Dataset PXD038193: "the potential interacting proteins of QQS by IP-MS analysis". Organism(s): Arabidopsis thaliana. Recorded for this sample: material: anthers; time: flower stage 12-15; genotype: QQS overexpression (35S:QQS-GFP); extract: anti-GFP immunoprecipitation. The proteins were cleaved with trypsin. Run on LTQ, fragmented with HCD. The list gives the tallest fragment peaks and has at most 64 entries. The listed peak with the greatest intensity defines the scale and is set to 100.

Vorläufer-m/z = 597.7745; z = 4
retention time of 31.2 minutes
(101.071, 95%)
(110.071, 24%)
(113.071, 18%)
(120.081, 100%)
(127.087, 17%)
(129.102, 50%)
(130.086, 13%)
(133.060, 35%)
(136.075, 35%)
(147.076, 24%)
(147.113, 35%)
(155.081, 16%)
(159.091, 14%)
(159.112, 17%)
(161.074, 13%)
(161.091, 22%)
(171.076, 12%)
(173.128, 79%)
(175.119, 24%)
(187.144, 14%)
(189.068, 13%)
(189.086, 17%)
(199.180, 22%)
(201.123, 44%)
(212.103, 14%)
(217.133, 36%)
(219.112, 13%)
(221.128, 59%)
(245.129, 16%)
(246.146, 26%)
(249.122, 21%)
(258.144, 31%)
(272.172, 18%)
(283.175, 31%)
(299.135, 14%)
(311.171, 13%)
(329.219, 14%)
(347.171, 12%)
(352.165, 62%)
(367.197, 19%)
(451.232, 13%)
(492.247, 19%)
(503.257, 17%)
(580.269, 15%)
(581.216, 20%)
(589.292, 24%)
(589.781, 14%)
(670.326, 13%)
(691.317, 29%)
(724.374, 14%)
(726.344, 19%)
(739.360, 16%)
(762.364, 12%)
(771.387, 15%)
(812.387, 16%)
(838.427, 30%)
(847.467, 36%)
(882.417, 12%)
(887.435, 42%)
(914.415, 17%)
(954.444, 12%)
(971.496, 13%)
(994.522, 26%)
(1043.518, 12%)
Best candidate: TSQPFGM[+15.9949]TAGEHFELKEDGYK
P(correct): 0.90
Modifications: oxidation on M7; Elemental formula: C105H154N26O36S; Error: -2.1 ppm; Share of listed intensity explained: 35%; Bonds covered: 8 of 20; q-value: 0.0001; Order not shown by the fragments: T1-S2, P4-F5, G6-M7, T8-A9, G10-L15, K16-D18, G19-Y20
Peak assignments: 147.113 is y1, 367.197 is y3, 739.360 is y6, 726.344 is y12^2, 812.387 is y14^2, 914.415 is y16^2, 691.317 is y18^3, 189.086 is b2, 129.102 is y1-H2O, 130.086 is y1-NH3, 147.076 is y2-NH3^2, 882.417 is y16-CH4SO^2, 171.076 is b2-H2O, 299.135 is b3-H2O, 161.091 is a2, 101.071 is immonium Q, 110.071 is immonium H, 120.081 is immonium F, 136.075 is immonium Y